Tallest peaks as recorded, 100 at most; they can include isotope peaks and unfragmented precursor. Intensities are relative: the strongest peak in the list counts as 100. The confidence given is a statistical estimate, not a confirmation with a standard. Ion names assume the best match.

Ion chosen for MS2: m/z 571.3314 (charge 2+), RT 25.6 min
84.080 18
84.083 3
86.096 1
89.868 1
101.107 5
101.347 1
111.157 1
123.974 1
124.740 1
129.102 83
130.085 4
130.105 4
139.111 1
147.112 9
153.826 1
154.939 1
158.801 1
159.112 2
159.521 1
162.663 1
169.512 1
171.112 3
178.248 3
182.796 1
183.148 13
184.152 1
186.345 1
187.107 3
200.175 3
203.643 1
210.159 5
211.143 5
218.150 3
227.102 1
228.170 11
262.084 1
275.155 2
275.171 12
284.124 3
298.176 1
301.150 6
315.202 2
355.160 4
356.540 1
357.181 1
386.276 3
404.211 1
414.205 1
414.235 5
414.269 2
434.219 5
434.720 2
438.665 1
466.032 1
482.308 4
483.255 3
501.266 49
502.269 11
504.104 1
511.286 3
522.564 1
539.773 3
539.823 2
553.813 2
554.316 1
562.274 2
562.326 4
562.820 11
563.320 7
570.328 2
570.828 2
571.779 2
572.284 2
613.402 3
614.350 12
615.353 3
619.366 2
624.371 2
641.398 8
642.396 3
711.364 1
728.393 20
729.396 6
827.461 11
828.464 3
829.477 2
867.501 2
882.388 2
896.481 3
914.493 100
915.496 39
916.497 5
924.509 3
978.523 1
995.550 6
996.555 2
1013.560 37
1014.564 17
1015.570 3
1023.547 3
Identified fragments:
ion	m/z
y1 +K	147.112
y2 +A	218.150
y3 +G	275.171
y4 +E	404.211
y5 +P	501.266
y6 +L	614.350
y7 +N	728.393
y8 +V	827.461
y8++	414.235
y9 +S	914.493
y10 +V	1013.560
b2 +KV	228.170
b3 +S	315.202
b4 +V	414.269
b6 +NL	641.398
b9 +PEG	924.509
b10 +A	995.550
y1-H2O	129.102
y1-NH3	130.085
y5-H2O	483.255
y7-NH3	711.364
y9-H2O	896.481
b2-H2O	210.159
b2-NH3	211.143
b3-NH3	298.176
b5-NH3	511.286
b6-NH3	624.371
b10-NH3	978.523
a1	101.107
a2	200.175
a4	386.276
a6	613.402
precursor-H2O++	562.326
precursor-NH3++	562.820
int. VS-CO	159.112
int. VS	187.107
int. PE	227.102
int. PEG	284.124
int. SVN	301.150
int. PEGA	355.160
immonium K-NH3	84.080
immonium L/I	86.096
y1-H2O M+1	130.105
y5 M+1	502.269
precursor-NH3++ M+1	563.320
y6 M+1	615.353
b6 M+1	642.396
y7 M+1	729.396
y8 M+1	828.464
y9 M+1	915.496
y9 M+2	916.497
b10 M+1	996.555
y10 M+1	1014.564
y10 M+2	1015.570
Best candidate: KVSVNLPEGAK
Estimated confidence: 99%
Runners-up: none close
Modified residues: none
Calculated monoisotopic mass: 1140.6503 Da
Bonds covered: 10 of 10
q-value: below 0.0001
Observed mass: 1140.648 Da

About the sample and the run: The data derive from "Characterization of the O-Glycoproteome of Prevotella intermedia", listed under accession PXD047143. The sample analysed here came from Prevotella intermedia ATCC 25611 = DSM 20706. Experimental condition: strain: ATCC 25611. Peptides were generated by digestion with trypsin. Data acquired on Orbitrap Fusion Lumos.